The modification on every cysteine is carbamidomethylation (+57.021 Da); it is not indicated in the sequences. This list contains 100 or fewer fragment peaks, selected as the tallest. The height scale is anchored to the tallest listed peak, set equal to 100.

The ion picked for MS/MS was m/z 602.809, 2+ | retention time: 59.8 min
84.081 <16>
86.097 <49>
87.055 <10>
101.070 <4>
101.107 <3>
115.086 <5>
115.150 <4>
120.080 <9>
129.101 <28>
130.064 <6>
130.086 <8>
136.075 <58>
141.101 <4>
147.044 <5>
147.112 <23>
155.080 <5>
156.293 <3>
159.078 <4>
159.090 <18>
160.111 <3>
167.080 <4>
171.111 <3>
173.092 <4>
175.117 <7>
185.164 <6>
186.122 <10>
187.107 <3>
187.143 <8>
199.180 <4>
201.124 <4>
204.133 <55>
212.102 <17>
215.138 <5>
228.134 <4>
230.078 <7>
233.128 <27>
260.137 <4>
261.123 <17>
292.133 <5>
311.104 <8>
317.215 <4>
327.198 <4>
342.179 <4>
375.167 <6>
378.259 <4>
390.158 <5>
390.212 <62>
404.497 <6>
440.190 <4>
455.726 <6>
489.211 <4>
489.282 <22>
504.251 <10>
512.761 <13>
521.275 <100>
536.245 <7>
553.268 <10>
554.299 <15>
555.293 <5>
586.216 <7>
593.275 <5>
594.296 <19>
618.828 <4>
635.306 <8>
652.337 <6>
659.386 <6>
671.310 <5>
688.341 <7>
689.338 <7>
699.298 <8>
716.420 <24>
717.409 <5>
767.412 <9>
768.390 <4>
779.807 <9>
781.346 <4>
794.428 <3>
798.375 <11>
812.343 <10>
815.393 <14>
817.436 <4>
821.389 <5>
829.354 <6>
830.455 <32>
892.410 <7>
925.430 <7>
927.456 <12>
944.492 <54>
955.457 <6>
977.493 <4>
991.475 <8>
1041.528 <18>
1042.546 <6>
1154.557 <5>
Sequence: YPNNGGIVWGK
How sure: near certain
Modifications: none | Elemental formula: C56H81N15O15 | Calculated monoisotopic mass: 1203.6037 Da | Intensity explained: 70% | Backbone bonds with an ion: 9 of 10 | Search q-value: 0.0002 | Source protein: Sucrase-isomaltase, intestinal (Mgam, A0A571BF69) | Residues: 1317-1327 | Stretches of unproven order: G6-I7
Annotated peaks:
K-NH3 immonium 84.081
L/I immonium 86.097
N immonium 87.055
K immonium 101.107
y1-H2O 129.101
y1-NH3 130.086
Y immonium 136.075
y1 147.112
W immonium 159.090
GI internal 171.111
y2-H2O 186.122
y2-NH3 187.107
y2 204.133
PN internal 212.102
GGI internal 228.134
a2 233.128
b2 261.123
NGGI internal 342.179
b3 375.167
y3 390.212
PNNGG internal 440.190
b4 489.211
y4 489.282
y10-NH3++ 512.761
y10++ 521.275
PNNGGI internal 553.268
b6-NH3 586.216
parent-NH3++ 594.296
y6 659.386
b7-NH3 699.298
y7 716.420
b8-NH3 798.375
b8 815.393
y8 830.455
y9-NH3 927.456
y9 944.492
y10 1041.528

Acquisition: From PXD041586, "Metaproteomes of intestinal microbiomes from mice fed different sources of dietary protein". Sample details: strain: C57BL/6J; material: feces; treatment: 20% casein protein diet. Peptides were generated by digestion with trypsin. Data were collected with HCD fragmentation on Q Exactive HF.